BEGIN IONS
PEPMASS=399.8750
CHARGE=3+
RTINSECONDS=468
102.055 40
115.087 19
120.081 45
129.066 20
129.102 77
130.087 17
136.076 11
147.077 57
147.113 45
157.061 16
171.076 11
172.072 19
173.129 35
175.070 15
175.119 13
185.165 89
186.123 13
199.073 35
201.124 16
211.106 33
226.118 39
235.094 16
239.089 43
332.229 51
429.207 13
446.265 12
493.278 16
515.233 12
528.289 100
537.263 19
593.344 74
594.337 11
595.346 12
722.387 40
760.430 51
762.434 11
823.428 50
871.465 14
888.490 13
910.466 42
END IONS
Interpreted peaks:
y1-H2O: 129.10
y5: 593.34
y3: 332.23
y7: 823.43
y1: 147.11
immonium F: 120.08
y8: 910.47
y6: 722.39
immonium E: 102.06
a2: 173.13
y1-NH3: 130.09
b2: 201.12
y4: 446.27
Top hit: ISSSTEFNGKK
Confidence: 99%
Modified residues: none | Molecular formula: C51H84N14O19 | Theoretical neutral mass: 1196.6037 Da | Backbone bonds with an ion: 8 of 10 | Species: Clostridioides difficile

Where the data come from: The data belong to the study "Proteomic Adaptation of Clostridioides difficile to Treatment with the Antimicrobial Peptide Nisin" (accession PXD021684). Sample species: Clostridioides difficile 630. Sonication lysis, membrane enrichment by ultracentrifugation with high-salt/carbonate washes, cytosolic supernatant; SDS-PAGE, lanes cut into slices, in-gel trypsin digestion; nanoLC C18 80 min gradient; cytosol on LTQ Orbitrap XL top5, membrane on Q Exactive top10. For digestion, trypsin was used. Acquired with HCD fragmentation.